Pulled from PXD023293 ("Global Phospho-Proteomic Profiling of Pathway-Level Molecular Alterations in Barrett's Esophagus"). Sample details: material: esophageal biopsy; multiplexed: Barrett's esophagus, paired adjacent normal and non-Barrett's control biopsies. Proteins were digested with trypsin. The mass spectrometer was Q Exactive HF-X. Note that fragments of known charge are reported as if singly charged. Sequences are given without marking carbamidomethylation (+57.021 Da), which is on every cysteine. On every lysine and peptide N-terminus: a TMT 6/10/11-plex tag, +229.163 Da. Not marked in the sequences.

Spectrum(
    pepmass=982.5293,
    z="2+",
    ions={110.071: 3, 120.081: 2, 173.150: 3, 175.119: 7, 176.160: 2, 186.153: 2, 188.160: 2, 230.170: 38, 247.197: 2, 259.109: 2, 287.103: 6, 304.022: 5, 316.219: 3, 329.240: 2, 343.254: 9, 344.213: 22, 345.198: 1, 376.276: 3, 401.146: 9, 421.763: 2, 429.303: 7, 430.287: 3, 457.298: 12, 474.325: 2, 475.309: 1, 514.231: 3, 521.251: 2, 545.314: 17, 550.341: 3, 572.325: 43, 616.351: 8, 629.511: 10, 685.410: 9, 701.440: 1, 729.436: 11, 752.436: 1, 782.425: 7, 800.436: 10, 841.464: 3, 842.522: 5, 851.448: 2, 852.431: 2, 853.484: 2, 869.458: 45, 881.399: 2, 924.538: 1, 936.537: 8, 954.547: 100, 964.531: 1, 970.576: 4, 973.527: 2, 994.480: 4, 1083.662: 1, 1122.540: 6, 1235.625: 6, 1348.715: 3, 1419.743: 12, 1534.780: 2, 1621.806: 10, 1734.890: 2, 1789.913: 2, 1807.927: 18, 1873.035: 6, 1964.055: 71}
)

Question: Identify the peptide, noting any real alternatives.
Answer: ISDALLQLTCVSCVR
Conf.: 99%

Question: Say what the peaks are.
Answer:
1964.055  p
230.170  cleaved tag
545.314  b(3)
1419.743  y(12)
729.436  b(5)
1621.806  y(14)
343.254  b(1)
616.351  b(4)
175.119  y(1)
1122.540  y(9)
1235.625  y(10)
842.522  b(6)
970.576  b(7)
994.480  y(8)
430.287  b(2)
1348.715  y(11)
973.527  p-H2O++
1534.780  y(13)
881.399  y(7)
521.251  y(4)
1083.662  b(8)
701.440  a(5)